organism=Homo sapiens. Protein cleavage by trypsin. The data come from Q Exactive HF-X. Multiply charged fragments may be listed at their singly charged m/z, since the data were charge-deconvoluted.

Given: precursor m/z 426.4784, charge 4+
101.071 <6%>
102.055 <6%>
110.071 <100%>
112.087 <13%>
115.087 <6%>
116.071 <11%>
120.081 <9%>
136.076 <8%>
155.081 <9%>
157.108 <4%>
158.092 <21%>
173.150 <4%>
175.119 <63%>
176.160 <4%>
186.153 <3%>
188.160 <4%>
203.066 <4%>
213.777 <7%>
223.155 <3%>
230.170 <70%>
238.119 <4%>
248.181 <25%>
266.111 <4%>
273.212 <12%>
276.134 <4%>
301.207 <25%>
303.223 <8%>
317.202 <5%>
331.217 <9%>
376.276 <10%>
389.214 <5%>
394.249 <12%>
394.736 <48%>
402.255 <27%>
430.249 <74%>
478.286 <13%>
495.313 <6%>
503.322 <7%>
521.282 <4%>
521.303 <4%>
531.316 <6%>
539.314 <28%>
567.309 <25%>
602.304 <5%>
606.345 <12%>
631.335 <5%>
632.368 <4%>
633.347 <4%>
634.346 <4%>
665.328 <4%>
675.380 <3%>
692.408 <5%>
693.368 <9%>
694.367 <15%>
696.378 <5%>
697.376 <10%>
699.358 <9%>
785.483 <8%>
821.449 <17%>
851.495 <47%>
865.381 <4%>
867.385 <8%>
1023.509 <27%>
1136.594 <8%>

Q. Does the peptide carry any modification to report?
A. Yes, list a TMT 6/10/11-plex tag on the N-terminus, carbamidomethylation on C8 and a TMT 6/10/11-plex tag on K9.

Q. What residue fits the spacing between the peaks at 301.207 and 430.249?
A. gap=129.042; residue=glutamate (E); residue mass=129.043

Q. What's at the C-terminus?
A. Arginine (R)

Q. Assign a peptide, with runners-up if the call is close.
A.
- [+229.1629]-AEHISDEC[+57.0215]K[+229.1629]R | confident, 99%

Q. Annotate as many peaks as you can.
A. [(175.119, "y1"), (692.408, "y3"), (821.449, "y4"), (1023.509, "y6"), (1136.594, "y7"), (301.207, "b1"), (430.249, "b2"), (567.309, "b3"), (157.108, "y1-H2O"), (158.092, "y1-NH3"), (675.380, "y3-NH3"), (273.212, "a1"), (402.255, "a2"), (539.314, "a3"), (203.066, "internal SD"), (102.055, "Imm-E"), (110.071, "Imm-H"), (112.087, "Imm-R-NH3"), (230.170, "tag ion")]

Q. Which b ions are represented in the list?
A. b1, b2 and b3.

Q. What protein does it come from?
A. Large ribosomal subunit protein uL3 (RPL3, P39023), residues 107 to 116.